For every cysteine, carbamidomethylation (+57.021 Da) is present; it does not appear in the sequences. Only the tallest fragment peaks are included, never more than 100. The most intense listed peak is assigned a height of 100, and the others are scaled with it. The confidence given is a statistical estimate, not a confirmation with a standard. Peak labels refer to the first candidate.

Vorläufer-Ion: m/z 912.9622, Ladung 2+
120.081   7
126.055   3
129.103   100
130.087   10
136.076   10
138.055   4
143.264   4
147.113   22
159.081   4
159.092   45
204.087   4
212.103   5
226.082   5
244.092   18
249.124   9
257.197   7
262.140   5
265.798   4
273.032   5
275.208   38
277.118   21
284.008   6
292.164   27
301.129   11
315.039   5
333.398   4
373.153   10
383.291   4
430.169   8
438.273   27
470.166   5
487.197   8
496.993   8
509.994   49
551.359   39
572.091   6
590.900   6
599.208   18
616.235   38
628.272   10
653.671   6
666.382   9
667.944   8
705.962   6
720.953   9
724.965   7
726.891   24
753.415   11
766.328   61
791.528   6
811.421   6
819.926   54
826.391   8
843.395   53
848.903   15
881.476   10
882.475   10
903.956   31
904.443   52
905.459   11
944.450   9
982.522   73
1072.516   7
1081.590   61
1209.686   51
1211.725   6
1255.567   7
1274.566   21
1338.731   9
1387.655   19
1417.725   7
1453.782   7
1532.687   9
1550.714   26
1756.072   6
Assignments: 147.113 is y1 +K; 275.208 is y2 +K; 438.273 is y3 +Y; 551.359 is y4 +L; 666.382 is y5 +D; 753.415 is y6 +S; 881.476 is y7 +Q; 982.522 is y8 +T; 1081.590 is y9 +V; 1209.686 is y10 +K; 1338.731 is y11 +E; 726.891 is y12 2+ +N; 819.926 is y13 2+ +W; 373.153 is b3 +GEW; 487.197 is b4 +N; 616.235 is b5 +E; 843.395 is b7 +KV; 944.450 is b8 +T; 1072.516 is b9 +Q; 1274.566 is b11 +SD; 1387.655 is b12 +L; 1550.714 is b13 +Y; 129.103 is y1-H2O; 130.087 is y1-NH3; 257.197 is y2-H2O; 811.421 is y13-NH3 2+; 470.166 is b4-NH3; 599.208 is b5-NH3; 1532.687 is b13-H2O; 903.956 is prec-H2O 2+; 904.443 is prec-NH3 2+; 226.082 is int. NE-H2O; 244.092 is int. NE; 292.164 is int. YK; 301.129 is int. WN; 430.169 is int. EWN; 136.076 is immonium Y; 159.092 is immonium W; 882.475 is y7 M+1
Peptide candidates: {"GEWNEKVTQSDLYKK": "secure, 99%"}
PTMs: none | Formula: C81H125N21O27 | Calculated mass: 1823.9054 Da | Precursor mass error: +2.4 ppm | Explained intensity: 74% | Bond coverage: 13 of 14 | Protein match: Tumor protein D54 (TPD52L2, O43399) | Protein positions: 114-128 | Measured neutral mass: 1823.910 Da

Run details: This sample is of Homo sapiens origin. Tandem mass spectra were obtained by HCD.